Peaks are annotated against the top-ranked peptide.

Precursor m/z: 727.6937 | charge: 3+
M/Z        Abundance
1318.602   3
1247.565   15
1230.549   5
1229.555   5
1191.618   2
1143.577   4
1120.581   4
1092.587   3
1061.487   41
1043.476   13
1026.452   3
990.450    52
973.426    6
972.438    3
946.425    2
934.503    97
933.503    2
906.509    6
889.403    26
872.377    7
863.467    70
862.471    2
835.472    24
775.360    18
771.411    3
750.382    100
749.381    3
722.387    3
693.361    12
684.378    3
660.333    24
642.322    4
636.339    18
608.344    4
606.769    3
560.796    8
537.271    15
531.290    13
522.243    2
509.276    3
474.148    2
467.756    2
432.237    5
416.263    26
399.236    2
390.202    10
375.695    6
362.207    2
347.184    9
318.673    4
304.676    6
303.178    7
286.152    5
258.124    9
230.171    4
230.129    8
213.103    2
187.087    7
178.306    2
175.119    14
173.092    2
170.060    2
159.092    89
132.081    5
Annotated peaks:
175.119	y1 +R
303.178	y2 +Q
416.263	y3 +L
531.290	y4 +D
660.333	y5 +E
775.360	y6 +D
889.403	y7 +N
990.450	y8 +T
1061.487	y9 +A
1247.565	y10 +W
1318.602	y11 +A
390.202	b1 +(+229.16)-C(+57.02)
537.271	b2 +F
636.339	b3 +V
693.361	b4 +G
750.382	b5 +G
863.467	b6 +L
934.503	b7 +A
1120.581	b8 +W
1191.618	b9 +A
286.152	y2-NH3
399.236	y3-NH3
642.322	y5-H2O
872.377	y7-NH3
972.438	y8-H2O
973.426	y8-NH3
1043.476	y9-H2O
522.243	y9-H2O(2+)
1229.555	y10-H2O
1230.549	y10-NH3
362.207	a1
509.276	a2
608.344	a3
722.387	a5
835.472	a6
906.509	a7
1092.587	a8
173.092	int. AT
230.129	int. AW-CO
258.124	int. AW
474.148	int. NDED
159.092	imm. W
230.171	intact tag
Assignment: (+229.16)-C(+57.02)FVGGLAWATNDEDLQR, probability 0.99
Mods: a TMT 6/10/11-plex tag on the N-terminus and carbamidomethylation on C1 | Neutral mass: 2180.059 Da

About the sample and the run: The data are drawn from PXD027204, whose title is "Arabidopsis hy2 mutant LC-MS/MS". Sample from Arabidopsis thaliana. The sample: strain: Col-4; material: seedlings; genotype: wild type; medium: half-strength Murashige and Skoog, 1% sucrose, agar; fraction: 5. The proteins had been digested by trypsin. Precursors were fragmented using HCD; instrument: Orbitrap Fusion Lumos.